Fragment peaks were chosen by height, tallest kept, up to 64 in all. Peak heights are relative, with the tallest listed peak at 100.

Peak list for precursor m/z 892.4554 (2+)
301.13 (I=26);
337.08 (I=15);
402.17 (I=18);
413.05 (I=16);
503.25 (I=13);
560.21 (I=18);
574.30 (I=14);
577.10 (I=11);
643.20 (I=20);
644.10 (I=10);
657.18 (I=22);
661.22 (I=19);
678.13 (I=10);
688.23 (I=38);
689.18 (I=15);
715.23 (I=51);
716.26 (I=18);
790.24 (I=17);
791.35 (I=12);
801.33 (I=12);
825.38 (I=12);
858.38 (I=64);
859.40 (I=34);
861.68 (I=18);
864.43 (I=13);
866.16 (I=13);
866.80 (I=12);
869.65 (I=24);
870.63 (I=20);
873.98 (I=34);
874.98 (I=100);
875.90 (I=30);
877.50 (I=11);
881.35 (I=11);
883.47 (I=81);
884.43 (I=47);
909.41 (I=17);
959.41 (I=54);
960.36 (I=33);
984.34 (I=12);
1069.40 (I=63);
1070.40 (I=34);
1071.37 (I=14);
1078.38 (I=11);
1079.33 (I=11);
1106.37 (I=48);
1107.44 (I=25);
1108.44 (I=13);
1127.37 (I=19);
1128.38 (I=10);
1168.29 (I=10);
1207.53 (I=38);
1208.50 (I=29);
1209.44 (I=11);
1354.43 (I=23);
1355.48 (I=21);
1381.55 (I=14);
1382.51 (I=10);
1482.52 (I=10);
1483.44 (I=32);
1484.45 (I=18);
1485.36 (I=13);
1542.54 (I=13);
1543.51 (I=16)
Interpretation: QIGMFTFTGLNAEQVK
Conf.: confident
Mods: none
Elemental formula: C80H126N20O24S
Monoisotopic mass: 1782.8975 Da
Precursor mass error: -0.7 ppm
Intensity explained: 43%
Cleavages seen: 9 of 15
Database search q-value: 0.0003
Neutral mass: 1782.896 Da
Order taken from the database: Q1-I2, G3-F5, E13-K16
Fragment annotation: y4 (503.25); y5 (574.30); y6 (688.23); y7 (801.33); y8 (858.38); y9 (959.41); y10 (1106.37); y11 (1207.53); y14 (1542.54); b5 (577.10); b6 (678.13); b7 (825.38); b4-NH3 (413.05); b5-NH3 (560.21); b6-NH3 (661.22); b8-NH3 (909.41); b10-H2O (1078.38); b10-NH3 (1079.33); a4 (402.17); parent-H2O++ (883.47); y6 13C (689.18); y8 13C (859.40); y9 13C (960.36); y10 13C (1107.44); y11 13C (1208.50)

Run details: The proteins had been digested by trypsin. Precursor fragmentation: CID. Fragment m/z values are accurate only to about 0.5.